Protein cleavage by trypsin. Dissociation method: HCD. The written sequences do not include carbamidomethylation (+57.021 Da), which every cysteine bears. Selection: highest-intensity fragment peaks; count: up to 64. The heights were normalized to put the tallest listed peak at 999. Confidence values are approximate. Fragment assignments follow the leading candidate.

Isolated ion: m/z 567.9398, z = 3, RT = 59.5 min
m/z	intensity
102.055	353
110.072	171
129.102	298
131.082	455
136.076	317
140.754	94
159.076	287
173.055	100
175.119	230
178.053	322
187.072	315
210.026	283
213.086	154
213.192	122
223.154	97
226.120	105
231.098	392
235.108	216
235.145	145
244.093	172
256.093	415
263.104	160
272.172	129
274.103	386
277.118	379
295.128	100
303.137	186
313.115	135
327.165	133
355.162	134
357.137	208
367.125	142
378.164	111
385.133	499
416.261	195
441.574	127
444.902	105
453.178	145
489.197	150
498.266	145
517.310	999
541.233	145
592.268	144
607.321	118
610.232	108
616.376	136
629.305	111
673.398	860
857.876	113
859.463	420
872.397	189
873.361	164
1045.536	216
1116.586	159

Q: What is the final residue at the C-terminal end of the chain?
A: Arginine, i.e. R.

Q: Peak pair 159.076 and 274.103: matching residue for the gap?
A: Observed 115.027, residue mass 115.027, matched to aspartate (D).

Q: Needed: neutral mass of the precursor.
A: The expression (m/z − 1.00728) × 3 evaluates to 1700.798 Da.

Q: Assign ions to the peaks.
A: 175.119 (y1+), 416.261 (y3+), 517.310 (y4+), 616.376 (y5+), 673.398 (y6+), 859.463 (y8+), 1045.536 (y10+), 159.076 (b2+), 274.103 (b3+), 489.197 (b6+), 256.093 (b3-H2O+), 313.115 (b4-H2O+), 131.082 (a2+), 173.055 (internal DG), 187.072 (internal AD), 226.120 (internal PAG), 244.093 (internal ADG), 327.165 (internal SAPA), 355.162 (internal PAGE), 102.055 (imm E)

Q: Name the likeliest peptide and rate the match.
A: SADGSAPAGEGEGVTLQR (99%)

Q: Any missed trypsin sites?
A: No missed cleavages.

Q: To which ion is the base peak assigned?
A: The peak at m/z 517.310 is y4+: the last 4 residues (TLQR), charge 1+.